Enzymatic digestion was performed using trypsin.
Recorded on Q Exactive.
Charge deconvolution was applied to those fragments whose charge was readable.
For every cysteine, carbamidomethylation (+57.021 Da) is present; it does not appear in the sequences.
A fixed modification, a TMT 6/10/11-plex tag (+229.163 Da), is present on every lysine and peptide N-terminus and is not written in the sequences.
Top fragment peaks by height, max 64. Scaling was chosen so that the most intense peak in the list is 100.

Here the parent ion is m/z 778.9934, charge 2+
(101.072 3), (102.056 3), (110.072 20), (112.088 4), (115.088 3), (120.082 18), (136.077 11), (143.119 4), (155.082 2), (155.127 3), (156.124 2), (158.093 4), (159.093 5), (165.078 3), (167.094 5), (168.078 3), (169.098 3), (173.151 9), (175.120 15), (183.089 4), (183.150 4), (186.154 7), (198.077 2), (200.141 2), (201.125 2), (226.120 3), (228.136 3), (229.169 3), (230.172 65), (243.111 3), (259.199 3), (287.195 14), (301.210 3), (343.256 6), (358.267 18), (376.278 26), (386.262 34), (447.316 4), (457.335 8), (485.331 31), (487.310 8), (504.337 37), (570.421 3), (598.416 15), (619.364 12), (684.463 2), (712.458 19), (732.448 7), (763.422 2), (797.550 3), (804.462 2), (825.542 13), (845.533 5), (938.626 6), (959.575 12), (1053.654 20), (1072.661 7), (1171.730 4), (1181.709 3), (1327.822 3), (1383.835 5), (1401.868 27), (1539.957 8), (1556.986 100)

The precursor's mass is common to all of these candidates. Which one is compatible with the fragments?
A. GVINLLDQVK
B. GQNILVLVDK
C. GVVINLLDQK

GVVINLLDQK, labeled C.

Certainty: 99%
Matched peaks:
- 376.278: y1
- 504.337: y2
- 619.364: y3
- 732.448: y4
- 845.533: y5
- 959.575: y6
- 1072.661: y7
- 1171.730: y8
- 287.195: b1
- 386.262: b2
- 485.331: b3
- 598.416: b4
- 712.458: b5
- 825.542: b6
- 938.626: b7
- 1053.654: b8
- 1181.709: b9
- 487.310: y2-NH3
- 259.199: a1
- 358.267: a2
- 457.335: a3
- 570.421: a4
- 684.463: a5
- 797.550: a6
- 1556.986: precursor
- 200.141: internal-IN-CO
- 228.136: internal-IN
- 101.072: imm. Q
- 230.172: cleaved tag